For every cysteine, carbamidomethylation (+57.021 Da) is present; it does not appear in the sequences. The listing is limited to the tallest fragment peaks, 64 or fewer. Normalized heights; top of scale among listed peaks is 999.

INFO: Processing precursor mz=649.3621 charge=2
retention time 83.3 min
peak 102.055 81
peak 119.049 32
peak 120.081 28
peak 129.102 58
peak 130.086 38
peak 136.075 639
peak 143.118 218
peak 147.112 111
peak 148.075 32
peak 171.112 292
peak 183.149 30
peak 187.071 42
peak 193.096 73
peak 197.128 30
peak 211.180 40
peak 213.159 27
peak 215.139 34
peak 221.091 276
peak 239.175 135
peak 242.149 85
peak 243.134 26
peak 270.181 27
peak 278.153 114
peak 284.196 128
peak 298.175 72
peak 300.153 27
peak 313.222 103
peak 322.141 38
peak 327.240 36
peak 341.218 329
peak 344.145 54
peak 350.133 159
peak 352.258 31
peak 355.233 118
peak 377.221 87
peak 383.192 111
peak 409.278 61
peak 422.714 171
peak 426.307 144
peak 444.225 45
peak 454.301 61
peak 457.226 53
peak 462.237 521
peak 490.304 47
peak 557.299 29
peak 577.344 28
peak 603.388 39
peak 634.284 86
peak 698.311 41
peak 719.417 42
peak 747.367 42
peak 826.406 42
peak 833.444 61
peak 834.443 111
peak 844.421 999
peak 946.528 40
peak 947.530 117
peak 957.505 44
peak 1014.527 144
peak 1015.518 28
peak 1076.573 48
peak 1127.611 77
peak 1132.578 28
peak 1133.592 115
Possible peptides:
  AVLGLPLGDPSMK (confidence 99%)
Modified residues: none
Monoisotopic mass: 1296.7112 Da
Precursor mass error: -1.2 ppm
Share of listed intensity explained: 58%
Cleavages seen: 9 of 12
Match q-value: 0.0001
Neutral mass: 1296.710 Da
Fragment annotation:
mz,ion
129.102,y1-H2O
130.086,y1-NH3
143.118,a2
147.112,y1
171.112,b2
213.159,int(VL)
270.181,int(VLG)
278.153,y2
284.196,b3
313.222,a4
341.218,b4
383.192,int(PLGD)
422.714,y8++
426.307,a5
444.225,y4-H2O
454.301,b5
462.237,y4
634.284,y6
747.367,y7
826.406,y8-H2O
844.421,y8
957.505,y9
1014.527,y10
1127.611,y11
1133.592,b12-H2O
Probable co-eluting peptide: YGELDDIIVMK (2+), giving b2 221.091, b3 350.133, y3 377.221, y4 490.304, y5 603.388, y7 833.444, y8 946.528

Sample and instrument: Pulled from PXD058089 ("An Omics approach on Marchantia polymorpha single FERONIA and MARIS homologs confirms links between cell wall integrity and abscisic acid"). The sample was taken from Marchantia polymorpha. Sample conditions: run type: fraction series; material: thallus with rhizoids; pooled conditions: Tak-1, Tak-2, Mpfer-1, Mpmri-1; extract: strong cation exchange fractionation; fraction: SCX fraction 6. The protein sample was treated with trypsin for digestion. Instrument: Q Exactive Plus; fragmentation: HCD.